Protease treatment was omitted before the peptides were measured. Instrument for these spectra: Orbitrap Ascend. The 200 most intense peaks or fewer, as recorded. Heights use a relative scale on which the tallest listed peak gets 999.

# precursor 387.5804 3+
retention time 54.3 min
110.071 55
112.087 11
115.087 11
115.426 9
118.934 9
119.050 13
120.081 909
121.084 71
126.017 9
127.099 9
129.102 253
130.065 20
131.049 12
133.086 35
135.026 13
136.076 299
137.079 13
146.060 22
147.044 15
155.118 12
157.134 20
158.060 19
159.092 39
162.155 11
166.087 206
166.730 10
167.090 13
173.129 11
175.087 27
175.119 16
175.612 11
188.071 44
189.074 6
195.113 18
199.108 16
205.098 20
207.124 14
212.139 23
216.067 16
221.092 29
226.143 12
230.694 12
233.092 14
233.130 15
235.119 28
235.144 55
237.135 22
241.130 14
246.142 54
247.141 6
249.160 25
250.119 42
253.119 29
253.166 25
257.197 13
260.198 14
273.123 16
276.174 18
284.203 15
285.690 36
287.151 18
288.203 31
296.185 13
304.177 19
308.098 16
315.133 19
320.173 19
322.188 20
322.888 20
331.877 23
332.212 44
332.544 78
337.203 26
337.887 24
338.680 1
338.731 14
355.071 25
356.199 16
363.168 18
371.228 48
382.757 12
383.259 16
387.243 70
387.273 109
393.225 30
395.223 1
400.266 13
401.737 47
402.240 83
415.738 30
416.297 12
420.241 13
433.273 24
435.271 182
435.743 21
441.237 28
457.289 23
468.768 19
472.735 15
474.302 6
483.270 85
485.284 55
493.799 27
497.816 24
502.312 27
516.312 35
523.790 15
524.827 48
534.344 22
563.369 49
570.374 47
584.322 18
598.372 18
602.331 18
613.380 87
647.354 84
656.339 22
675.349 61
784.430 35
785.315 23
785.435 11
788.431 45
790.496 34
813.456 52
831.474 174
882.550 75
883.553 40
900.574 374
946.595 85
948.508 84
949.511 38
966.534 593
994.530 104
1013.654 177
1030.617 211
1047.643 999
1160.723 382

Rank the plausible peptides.
ITRNLKLRF
Est. probability: 99%
Other candidates: none

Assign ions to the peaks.
112.087 → imm(R-NH3)
120.081 → imm(F)
121.084 → imm(F) isotope
166.087 → y1
167.090 → y1 isotope
304.177 → y2-H2O
322.188 → y2
338.731 → y5 2+
435.271 → y3
457.289 → a4
485.284 → b4
563.369 → y4
570.374 → a5
598.372 → b5
790.496 → y6
946.595 → y7
1030.617 → y8-NH3
1047.643 → y8
1160.723 → precursor

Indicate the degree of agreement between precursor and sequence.
We calculate m/z 387.5803, so the error is +0.4 ppm.

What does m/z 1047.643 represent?
m/z 1047.643 is identified as y8, representing the last 8 residues (TRNLKLRF), charge 1+.

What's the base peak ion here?
The ion at m/z 1047.643 is y8, corresponding to the last 8 residues (TRNLKLRF), charge 1+.